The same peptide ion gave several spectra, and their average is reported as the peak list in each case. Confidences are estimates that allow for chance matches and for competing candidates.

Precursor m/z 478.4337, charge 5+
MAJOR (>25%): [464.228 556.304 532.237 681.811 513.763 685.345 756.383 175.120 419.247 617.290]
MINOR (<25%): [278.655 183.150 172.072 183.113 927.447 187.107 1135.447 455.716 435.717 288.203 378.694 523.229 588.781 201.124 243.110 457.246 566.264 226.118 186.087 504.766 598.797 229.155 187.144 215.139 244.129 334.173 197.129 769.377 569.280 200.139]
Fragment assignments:
* 175.120 = y1 +R
* 288.203 = y2 +L
* 419.247 = y3 +M
* 556.304 = y4 +H
* 278.655 = y4++
* 685.345 = y5 +E
* 756.383 = y6 +A
* 378.694 = y6++
* 435.717 = y7++ +N
* 927.447 = y8 +G
* 464.228 = y8++
* 513.763 = y9++ +V
* 588.781 = b10++
* 681.811 = b12++ +GE
* 334.173 = y5-H2O++
* 455.716 = y8-NH3++
* 569.280 = y10-H2O++
* 172.072 = int GN
* 186.087 = int NA
* 187.144 = int TL-CO
* 197.129 = int TL-H2O
* 215.139 = int TL
* 243.110 = int GNA
Ranked matches:
1) KVEADC(cam)R(diox)ATLGEVGNAEHMLR (confident)
PTMs: carbamidomethylation on C6 and dioxidation on R7 | Elemental formula: C96H162N32O35S2 | Bonds covered: 10 of 20 | Source protein: Large ribosomal subunit protein uL2 (rplB, P60422) | Protein positions: 183-203 | Species: Escherichia coli | Order not fixed by the main ion series: K1-L10, G11-E12

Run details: Derived from Escherichia coli. Fragmented by HCD.